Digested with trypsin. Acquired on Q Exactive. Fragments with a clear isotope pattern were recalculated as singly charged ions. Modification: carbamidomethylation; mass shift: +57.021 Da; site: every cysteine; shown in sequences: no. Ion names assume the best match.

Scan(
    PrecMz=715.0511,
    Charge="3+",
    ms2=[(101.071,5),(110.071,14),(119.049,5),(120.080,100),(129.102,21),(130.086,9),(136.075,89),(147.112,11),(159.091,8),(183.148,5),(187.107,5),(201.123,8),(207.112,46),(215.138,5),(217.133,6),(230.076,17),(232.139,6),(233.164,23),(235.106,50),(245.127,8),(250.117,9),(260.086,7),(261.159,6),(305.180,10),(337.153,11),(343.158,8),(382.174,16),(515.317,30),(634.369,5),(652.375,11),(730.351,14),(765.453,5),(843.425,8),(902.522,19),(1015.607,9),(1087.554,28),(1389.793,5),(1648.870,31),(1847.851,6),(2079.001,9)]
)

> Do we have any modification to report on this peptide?
No, none.

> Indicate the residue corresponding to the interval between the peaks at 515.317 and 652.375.
Observed difference: 137.058. Matching residue: histidine (H). Residue mass: 137.059.

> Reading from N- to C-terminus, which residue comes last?
Lysine (K).

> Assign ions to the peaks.
147.11,y(1)
305.18,y(3)
515.32,y(5)
652.38,y(6)
765.45,y(7)
902.52,y(8)
1015.61,y(9)
1389.79,y(12)
1648.87,y(15)
235.11,b(2)
382.17,b(3)
129.10,y(1)-H2O
130.09,y(1)-NH3
201.12,y(2)-NH3
634.37,y(6)-H2O
207.11,a(2)
233.16,internal FI-CO
260.09,internal SGD
261.16,internal FI
110.07,immonium H
120.08,immonium F
136.08,immonium Y

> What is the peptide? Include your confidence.
YAFISGDFNLIHLHPLSAK [confident, 99%]

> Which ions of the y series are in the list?
y1, y3, y5, y6, y7, y8, y9, y12 and y15.

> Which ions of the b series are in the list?
b2 and b3.

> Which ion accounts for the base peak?
At m/z 120.080 the ion is immonium F, which denotes the immonium ion of phenylalanine.

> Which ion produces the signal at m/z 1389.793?
The peak at m/z 1389.793 comes from y(12), that is, the last 12 residues (FNLIHLHPLSAK), charge 1+.